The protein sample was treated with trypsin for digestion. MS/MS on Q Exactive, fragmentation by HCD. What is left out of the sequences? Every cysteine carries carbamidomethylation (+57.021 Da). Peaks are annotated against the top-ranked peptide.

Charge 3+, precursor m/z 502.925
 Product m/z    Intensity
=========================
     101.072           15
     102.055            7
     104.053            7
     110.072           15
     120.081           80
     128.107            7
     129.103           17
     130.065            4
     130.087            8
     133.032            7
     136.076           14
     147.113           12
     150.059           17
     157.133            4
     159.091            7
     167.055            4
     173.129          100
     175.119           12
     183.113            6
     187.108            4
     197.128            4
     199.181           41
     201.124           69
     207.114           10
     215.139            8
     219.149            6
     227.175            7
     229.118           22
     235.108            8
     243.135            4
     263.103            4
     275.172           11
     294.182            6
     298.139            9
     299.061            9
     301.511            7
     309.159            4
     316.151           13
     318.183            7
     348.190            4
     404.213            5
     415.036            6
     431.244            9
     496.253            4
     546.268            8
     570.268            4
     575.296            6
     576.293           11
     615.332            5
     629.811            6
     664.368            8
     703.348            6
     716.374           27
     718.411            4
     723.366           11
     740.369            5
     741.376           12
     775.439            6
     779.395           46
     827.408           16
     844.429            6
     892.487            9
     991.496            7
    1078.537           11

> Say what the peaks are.
147.11 is y1; 294.18 is y2; 431.24 is y3; 546.27 is y4; 716.37 is y6; 844.43 is y7; 991.50 is y8; 496.25 is y8^2; 1078.54 is y9; 201.12 is b2; 316.15 is b3; 129.10 is y1-18; 130.09 is y1-17; 827.41 is y7-17; 183.11 is b2-18; 298.14 is b3-18; 173.13 is a2; 207.11 is internal SF-28; 229.12 is internal DL; 235.11 is internal SF; 348.19 is internal LSF; 101.07 is imm Q; 110.07 is imm H; 120.08 is imm F

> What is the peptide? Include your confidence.
TVDLSFQGIDHFK
Assignment confidence: confident, 99%
Competing matches: none

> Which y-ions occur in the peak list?
y1, y2, y3, y4, y6, y7, y8 and y9.